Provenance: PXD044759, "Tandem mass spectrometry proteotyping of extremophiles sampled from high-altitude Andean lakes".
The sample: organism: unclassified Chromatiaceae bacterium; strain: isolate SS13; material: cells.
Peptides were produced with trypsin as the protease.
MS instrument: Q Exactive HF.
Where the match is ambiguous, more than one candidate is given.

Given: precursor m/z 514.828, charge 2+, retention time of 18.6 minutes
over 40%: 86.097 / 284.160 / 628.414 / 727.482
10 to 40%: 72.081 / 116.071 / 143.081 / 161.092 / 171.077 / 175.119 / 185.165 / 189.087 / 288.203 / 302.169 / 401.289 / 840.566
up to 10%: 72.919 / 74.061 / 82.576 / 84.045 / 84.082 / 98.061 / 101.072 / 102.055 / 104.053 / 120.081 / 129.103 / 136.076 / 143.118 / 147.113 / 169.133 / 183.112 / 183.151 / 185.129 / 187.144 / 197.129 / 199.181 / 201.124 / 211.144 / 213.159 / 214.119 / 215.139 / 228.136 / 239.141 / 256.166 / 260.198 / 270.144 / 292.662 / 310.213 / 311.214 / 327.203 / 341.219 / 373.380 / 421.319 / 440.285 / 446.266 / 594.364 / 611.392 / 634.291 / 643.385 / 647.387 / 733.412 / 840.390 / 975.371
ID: STIVNLLLR
Match confidence: 50%
Close rivals: STLVNLLLR (50%)
The I/L forms fit the peaks equally well.
Measured neutral mass: 1027.641 Da
Assignments under the best match: {"175.119": "y1", "288.203": "y2", "401.289": "y3", "628.414": "y5", "727.482": "y6", "840.566": "y7", "189.087": "b2", "302.169": "b3", "611.392": "y5-NH3", "171.077": "b2-H2O", "284.160": "b3-H2O", "161.092": "a2", "185.165": "int(IV-CO)", "187.144": "int(TI-CO)", "197.129": "int(TI-H2O)", "213.159": "int(IV)", "214.119": "int(VN)", "215.139": "int(TI)", "228.136": "int(NL)", "327.203": "int(IVN)", "341.219": "int(NLL)", "440.285": "int(IVNL)", "72.081": "V immonium", "74.061": "T immonium", "86.097": "L/I immonium"}